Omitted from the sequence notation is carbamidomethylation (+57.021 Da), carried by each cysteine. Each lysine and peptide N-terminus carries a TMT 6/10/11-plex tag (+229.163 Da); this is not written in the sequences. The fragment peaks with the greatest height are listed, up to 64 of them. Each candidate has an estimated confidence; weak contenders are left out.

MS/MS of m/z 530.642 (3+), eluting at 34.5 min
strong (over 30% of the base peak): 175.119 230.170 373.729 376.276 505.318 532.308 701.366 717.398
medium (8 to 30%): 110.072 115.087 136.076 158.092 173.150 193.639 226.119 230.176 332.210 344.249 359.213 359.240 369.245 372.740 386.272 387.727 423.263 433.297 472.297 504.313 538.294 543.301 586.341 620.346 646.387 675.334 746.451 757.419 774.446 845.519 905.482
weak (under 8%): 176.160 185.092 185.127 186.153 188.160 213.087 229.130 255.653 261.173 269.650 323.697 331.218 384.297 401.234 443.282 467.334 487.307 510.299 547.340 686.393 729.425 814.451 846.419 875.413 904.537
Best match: RYPQVPDEK
Certainty: 0.99
Elemental formula: C66[13C]8H118N16[15N]2O20
Calculated monoisotopic mass: 1588.8979 Da
Share of listed intensity explained: 45%
Cleavages seen: 7 of 8
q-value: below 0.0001
Organism: Homo sapiens
Residues whose order the peaks leave open: Y2-P3
Peaks accounted for:
| m/z | ion |
|---|---|
| 136.076 | Imm-Y |
| 193.639 | b1^2 |
| 230.170 | tag ion |
| 323.697 | b3^2 |
| 376.276 | y1 |
| 386.272 | b1 |
| 387.727 | b4^2 |
| 487.307 | y2-H2O |
| 505.318 | y2 |
| 532.308 | b2-NH3 |
| 543.301 | b7^2 |
| 620.346 | y3 |
| 646.387 | b3 |
| 717.398 | y4 |
| 746.451 | a4 |
| 757.419 | b4-NH3 |
| 774.446 | b4 |

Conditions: Sample species: Homo sapiens. Experimental condition: run type: fraction series; material: cells; fraction: 3. Peptides were produced with trypsin as the protease. Measured on Q Exactive HF (HCD).